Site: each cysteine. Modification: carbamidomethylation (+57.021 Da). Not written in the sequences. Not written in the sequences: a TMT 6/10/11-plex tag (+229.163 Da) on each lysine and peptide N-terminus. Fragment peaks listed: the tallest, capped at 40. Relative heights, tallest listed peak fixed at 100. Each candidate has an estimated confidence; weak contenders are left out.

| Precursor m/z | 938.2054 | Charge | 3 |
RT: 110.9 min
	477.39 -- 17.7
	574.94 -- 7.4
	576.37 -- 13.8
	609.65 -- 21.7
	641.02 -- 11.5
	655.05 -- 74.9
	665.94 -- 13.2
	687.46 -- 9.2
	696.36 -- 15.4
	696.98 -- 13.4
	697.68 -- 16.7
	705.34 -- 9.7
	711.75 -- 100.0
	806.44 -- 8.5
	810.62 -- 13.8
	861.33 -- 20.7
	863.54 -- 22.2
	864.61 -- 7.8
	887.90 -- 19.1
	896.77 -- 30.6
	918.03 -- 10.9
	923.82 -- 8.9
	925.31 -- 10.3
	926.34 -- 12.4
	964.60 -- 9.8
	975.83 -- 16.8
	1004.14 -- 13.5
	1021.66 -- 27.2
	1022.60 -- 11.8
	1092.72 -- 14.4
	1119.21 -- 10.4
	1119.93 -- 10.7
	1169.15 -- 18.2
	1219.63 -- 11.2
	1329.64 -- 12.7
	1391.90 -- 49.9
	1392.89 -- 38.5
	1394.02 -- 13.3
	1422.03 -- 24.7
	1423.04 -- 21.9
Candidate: LTRPGAPLICIPTTAGTGTEVTK (prob. 99%)
Modified residues: only the fixed ones; Precursor error: +0.3 ppm; Intensity explained: 79%; Bond coverage: 14 of 22; Source protein: Alcohol dehydrogenase (PAPYR_3898, A0ABQ8UKW2); Location: 125-147; Order not fixed by the main ion series: L1-P4, G5-I9, P12-T13
Peaks accounted for:
m/z 477.39: y2
m/z 576.37: y3
m/z 705.34: y4
m/z 806.44: y5
m/z 863.54: y6
m/z 964.60: y7
m/z 1021.66: y8
m/z 1092.72: y9
m/z 1391.90: y12
m/z 696.36: y12²⁺
m/z 697.68: b4
m/z 574.94: b9²⁺
m/z 655.05: b10²⁺
m/z 1422.03: b11
m/z 711.75: b11²⁺
m/z 810.62: b13²⁺
m/z 861.33: b14²⁺
m/z 896.77: b15²⁺
m/z 925.31: b16²⁺
m/z 975.83: b17²⁺
m/z 1004.14: b18²⁺
m/z 1119.21: b20²⁺
m/z 1219.63: b22²⁺
m/z 687.46: y4-H2O or y12-H2O²⁺
m/z 864.61: y6 M+1
m/z 1022.60: y8 M+1
m/z 1392.89: y12 M+1
m/z 1423.04: b11 M+1

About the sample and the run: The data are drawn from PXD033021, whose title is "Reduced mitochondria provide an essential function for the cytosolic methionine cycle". The origin of the sample is Paratrimastix pyriformis. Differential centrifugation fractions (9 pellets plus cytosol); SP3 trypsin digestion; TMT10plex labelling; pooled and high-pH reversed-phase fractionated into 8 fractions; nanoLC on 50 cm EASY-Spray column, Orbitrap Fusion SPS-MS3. Experimental condition: material: cells; tmt channels: differential centrifugation subcellular fractions (LOPIT). Proteins were digested with trypsin. For these measurements the instrument was Orbitrap Fusion and fragmentation was done by CID. Fragment masses are of low resolution, good to about 0.5 m/z.